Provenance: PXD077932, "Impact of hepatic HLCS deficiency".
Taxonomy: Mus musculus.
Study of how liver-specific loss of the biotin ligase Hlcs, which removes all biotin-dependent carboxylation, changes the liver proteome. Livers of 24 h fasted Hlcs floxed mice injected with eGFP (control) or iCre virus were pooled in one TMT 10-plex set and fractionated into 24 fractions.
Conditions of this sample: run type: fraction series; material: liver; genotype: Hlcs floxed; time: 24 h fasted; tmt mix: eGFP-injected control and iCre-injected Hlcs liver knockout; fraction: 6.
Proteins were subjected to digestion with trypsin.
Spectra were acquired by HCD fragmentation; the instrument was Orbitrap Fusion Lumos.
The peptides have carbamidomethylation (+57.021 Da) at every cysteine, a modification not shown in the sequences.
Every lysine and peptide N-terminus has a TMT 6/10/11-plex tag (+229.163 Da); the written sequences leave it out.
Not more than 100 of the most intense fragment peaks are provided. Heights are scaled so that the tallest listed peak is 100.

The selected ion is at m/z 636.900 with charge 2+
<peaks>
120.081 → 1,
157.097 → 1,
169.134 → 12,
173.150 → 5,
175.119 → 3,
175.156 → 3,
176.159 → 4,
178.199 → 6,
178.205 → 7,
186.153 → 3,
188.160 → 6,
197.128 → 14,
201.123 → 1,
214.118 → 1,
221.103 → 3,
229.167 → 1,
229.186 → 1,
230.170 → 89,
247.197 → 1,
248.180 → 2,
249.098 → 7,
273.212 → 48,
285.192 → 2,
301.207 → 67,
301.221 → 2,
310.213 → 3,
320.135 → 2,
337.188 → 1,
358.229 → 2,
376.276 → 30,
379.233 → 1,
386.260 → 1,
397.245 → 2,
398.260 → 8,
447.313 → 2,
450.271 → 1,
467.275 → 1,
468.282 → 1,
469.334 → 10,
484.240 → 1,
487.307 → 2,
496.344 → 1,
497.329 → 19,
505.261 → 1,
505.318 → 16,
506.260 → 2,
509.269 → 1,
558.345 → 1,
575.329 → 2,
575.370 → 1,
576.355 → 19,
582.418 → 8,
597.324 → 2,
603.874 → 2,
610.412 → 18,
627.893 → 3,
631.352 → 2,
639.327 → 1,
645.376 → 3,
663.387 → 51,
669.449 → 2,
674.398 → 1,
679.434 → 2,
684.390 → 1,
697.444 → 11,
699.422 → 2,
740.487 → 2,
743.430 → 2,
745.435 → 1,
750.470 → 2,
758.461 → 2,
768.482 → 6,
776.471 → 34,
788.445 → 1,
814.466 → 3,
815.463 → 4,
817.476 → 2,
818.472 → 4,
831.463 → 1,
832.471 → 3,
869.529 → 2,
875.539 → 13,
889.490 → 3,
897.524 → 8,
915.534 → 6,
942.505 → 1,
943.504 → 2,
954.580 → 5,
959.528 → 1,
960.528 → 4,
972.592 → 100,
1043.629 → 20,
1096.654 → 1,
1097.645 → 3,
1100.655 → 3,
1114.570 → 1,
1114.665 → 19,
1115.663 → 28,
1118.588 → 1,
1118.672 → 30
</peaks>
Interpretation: APVISAEK
How sure: very strong
PTMs: only the fixed ones; Monoisotopic mass: 1271.7855 Da; Matched intensity: 73%; Bond coverage: 7 of 7; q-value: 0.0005
Fragment ions: 972.592 [y7+], 230.170 [intact tag], 301.207 [b1+], 663.387 [y4+], 273.212 [a1+], 776.471 [y5+], 376.276 [y1+], 576.355 [y3+], 497.329 [b3+], 610.412 [b4+], 505.318 [y2+], 197.128 [internal PV], 875.539 [y6+], 169.134 [internal PV-CO], 697.444 [b5+], 469.334 [a3+], 897.524 [b7+], 398.260 [b2+], 582.418 [a4+], 768.482 [b6+], 954.580 [y7-H2O+], 645.376 [y4-H2O+], 310.213 [internal PVI], 627.893 [prec-H2O++], 397.245 [internal PVIS], 750.470 [b6-H2O+], 679.434 [b5-H2O+], 740.487 [a6+], 487.307 [y2-H2O+], 869.529 [a7+], 758.461 [y5-H2O+], 597.324 [internal PVISAE], 669.449 [a5+], 468.282 [internal PVISA], 558.345 [y3-H2O+], 201.123 [internal IS]